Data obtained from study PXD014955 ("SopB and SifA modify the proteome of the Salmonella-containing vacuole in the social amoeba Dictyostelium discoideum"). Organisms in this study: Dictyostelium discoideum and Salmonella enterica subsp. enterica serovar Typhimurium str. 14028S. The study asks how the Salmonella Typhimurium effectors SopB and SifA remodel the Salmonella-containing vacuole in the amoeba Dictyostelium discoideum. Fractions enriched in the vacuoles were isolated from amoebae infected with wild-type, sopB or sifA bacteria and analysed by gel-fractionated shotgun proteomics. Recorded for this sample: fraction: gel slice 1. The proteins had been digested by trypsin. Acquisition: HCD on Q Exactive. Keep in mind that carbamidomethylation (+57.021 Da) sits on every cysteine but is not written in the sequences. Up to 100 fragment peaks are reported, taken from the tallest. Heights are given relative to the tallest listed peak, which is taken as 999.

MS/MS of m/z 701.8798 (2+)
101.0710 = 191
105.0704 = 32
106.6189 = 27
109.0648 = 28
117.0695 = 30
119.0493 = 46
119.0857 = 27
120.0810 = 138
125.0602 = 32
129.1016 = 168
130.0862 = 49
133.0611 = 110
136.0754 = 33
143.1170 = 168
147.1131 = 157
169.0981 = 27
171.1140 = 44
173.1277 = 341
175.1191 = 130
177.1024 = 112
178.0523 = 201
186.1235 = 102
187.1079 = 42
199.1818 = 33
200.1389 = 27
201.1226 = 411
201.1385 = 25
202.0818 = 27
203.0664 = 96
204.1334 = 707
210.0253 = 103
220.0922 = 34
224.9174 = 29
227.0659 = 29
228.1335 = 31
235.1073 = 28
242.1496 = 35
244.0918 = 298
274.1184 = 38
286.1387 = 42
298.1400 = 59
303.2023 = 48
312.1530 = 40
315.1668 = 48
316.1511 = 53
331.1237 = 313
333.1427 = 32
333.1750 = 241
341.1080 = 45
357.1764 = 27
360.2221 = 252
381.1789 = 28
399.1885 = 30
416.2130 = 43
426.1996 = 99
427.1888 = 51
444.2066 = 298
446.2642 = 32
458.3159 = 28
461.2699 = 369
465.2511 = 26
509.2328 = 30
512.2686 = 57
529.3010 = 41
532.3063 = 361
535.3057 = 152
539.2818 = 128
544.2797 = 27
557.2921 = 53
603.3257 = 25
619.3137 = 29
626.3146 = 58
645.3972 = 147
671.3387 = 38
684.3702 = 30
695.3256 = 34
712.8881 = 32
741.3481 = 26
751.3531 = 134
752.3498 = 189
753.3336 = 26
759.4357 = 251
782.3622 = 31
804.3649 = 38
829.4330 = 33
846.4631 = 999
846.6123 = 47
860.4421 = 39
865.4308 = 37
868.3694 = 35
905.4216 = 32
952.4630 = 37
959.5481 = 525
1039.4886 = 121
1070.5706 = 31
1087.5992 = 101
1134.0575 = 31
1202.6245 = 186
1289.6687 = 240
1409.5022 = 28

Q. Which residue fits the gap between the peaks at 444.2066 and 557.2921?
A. The residue matching the gap of 113.0855 is leucine or isoleucine (L/I), residue mass 113.0841.

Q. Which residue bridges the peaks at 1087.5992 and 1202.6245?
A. gap=115.0253; residue=aspartate (D); residue mass=115.0269

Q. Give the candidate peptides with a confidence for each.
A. {"ISDQLSNLATGVGK": 0.99}

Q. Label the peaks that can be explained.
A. 846.4631 = y9, 204.1334 = y2, 959.5481 = y10, 201.1226 = b2, 461.2699 = y5, 532.3063 = y6, 173.1277 = a2, 331.1237 = int. SDQ, 244.0918 = int. DQ, 444.2066 = b4, 360.2221 = y4, 759.4357 = y8, 1289.6687 = y13, 101.0710 = Q immonium, 1202.6245 = y12, 129.1016 = y1-H2O, 147.1131 = y1, 535.3057 = y11-H2O 2+, 645.3972 = y7, 539.2818 = b5-H2O, 186.1235 = y2-H2O, 1087.5992 = y11, 426.1996 = b4-H2O, 203.0664 = int. SD, 298.1400 = b3-H2O, 626.3146 = b6-H2O, 557.2921 = b5, 316.1511 = b3, 130.0862 = y1-NH3, 303.2023 = y3, 315.1668 = int. LSN, 416.2130 = a4, 187.1079 = y2-NH3, 242.1496 = int. QL, 829.4330 = y9-NH3, 228.1335 = int. NL, 1070.5706 = y11-NH3, 357.1764 = int. DQL, 202.0818 = int. SN, 200.1389 = int. NL-CO, 741.3481 = b7-NH3

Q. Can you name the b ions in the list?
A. b2, b3, b4 and b5.

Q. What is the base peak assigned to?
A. Assignment for m/z 846.4631: y9, i.e. the last 9 residues (SNLATGVGK), charge 1+.